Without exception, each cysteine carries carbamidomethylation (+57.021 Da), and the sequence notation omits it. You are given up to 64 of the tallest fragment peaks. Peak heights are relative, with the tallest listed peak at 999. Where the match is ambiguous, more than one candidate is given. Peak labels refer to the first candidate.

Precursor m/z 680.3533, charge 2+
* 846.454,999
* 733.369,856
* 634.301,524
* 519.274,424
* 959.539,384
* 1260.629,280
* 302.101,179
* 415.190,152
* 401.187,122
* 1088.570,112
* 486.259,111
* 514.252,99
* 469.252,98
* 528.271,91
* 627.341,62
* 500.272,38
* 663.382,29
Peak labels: y5 at 519.274; y6 at 634.301; y7 at 733.369; y8 at 846.454; y9 at 959.539; y12 at 1260.629; b5 at 514.252; b6 at 627.341; a5 at 486.259; int. GDE at 302.101
Putative peptide: VGDELLVDGGMVR (0.99)
PTMs: none; Formula: C57H98N16O20S; Monoisotopic mass: 1358.6864 Da; Bonds covered: 6 of 12; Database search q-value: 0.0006; Order taken from the database: G2-E4, G9-R13

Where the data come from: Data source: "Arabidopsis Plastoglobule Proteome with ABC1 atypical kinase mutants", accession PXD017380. Sample origin: Arabidopsis thaliana. Conditions of this sample: strain: Col-0; time: 2.5 weeks growth; medium: soil, 16 hour photoperiod. The protein sample was treated with trypsin for digestion. Mass spectrometer used: Q Exactive.